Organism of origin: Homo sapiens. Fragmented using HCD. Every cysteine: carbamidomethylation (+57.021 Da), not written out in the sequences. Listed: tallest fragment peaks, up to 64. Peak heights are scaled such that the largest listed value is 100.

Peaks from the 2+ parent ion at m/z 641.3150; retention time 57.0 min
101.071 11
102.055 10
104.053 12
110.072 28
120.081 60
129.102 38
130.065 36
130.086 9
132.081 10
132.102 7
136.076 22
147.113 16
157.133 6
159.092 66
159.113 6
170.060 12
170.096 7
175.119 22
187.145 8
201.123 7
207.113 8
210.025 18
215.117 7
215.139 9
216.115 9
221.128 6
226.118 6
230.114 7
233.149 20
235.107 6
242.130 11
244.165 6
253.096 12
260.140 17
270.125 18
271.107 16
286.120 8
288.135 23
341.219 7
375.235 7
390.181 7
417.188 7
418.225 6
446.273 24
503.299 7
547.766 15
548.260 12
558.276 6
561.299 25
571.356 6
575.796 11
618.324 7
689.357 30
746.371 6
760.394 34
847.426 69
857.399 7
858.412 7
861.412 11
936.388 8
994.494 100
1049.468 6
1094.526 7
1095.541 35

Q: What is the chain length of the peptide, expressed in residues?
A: 11 residues.

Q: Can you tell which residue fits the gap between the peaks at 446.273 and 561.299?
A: The interval measures 115.026 and matches asparagine (N) with deamidation, residue mass 115.027.

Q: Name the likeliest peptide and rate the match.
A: {"WTFSAQN[Deamidated]ASLR": "confident, 98%"}

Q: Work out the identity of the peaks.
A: {"y9": 994.49, "y8": 847.43, "W immonium": 159.09, "F immonium": 120.08, "y10": 1095.54, "y7": 760.39, "y6": 689.36, "y5": 561.30, "y4": 446.27, "b2": 288.14, "y1": 175.12, "b2-18": 270.13, "a2": 260.14, "Q immonium": 101.07, "int. FS-28": 207.11, "b3-18": 417.19, "y3": 375.24, "int. SL": 201.12, "int. FS": 235.11}

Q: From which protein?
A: Macrosialin (CD68, P34810), residues 255 to 265.

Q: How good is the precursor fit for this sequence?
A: We calculate m/z 641.3148, so the error is +0.4 ppm.

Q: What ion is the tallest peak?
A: The peak at m/z 994.494 is the ion y9, which here means the last 9 residues (FSAQNASLR), charge 1+.

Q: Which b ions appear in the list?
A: b2.